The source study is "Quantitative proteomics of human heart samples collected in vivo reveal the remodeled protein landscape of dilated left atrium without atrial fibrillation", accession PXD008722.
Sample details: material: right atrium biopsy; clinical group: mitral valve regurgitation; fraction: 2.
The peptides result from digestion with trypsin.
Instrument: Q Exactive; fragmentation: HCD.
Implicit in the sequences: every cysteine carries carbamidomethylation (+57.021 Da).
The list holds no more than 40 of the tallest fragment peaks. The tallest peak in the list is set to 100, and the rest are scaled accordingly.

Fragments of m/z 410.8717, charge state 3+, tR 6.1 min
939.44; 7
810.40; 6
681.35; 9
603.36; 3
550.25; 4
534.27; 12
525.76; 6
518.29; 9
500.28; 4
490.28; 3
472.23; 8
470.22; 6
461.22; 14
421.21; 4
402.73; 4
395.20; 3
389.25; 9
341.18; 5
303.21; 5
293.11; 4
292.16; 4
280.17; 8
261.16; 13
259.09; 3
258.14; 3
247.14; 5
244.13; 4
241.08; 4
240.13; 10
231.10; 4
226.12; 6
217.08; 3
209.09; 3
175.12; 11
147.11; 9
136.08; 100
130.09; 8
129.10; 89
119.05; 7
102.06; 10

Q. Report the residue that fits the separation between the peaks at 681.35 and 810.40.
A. The match is glutamate (E): gap 129.05, residue mass 129.04.

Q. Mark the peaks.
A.
* 147.11 = y1
* 261.16 = y2
* 389.25 = y3
* 518.29 = y4
* 681.35 = y5
* 341.18 = y5²⁺
* 810.40 = y6
* 939.44 = y7
* 470.22 = y7²⁺
* 534.27 = y8²⁺
* 292.16 = b2
* 421.21 = b3
* 550.25 = b4
* 129.10 = y1-H2O
* 130.09 = y1-NH3
* 244.13 = y2-NH3
* 500.28 = y4-H2O
* 461.22 = y7-H2O²⁺
* 525.76 = y8-NH3²⁺
* 231.10 = int(EE-CO)
* 240.13 = int(KE-H2O)
* 241.08 = int(EE-H2O)
* 258.14 = int(KE)
* 259.09 = int(EE)
* 293.11 = int(EY)
* 102.06 = immonium E
* 136.08 = immonium Y

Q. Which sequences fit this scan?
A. YKEEYEKNK (prob. 99%)

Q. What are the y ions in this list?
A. y1, y2, y3, y4, y5, y6, y7 and y8.

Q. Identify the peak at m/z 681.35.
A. Peak at m/z 681.35, assigned y5: the last 5 residues (YEKNK), charge 1+.

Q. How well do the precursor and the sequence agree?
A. Error +0.4 ppm vs. calculated m/z 410.8715.

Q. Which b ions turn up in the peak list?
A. b2, b3 and b4.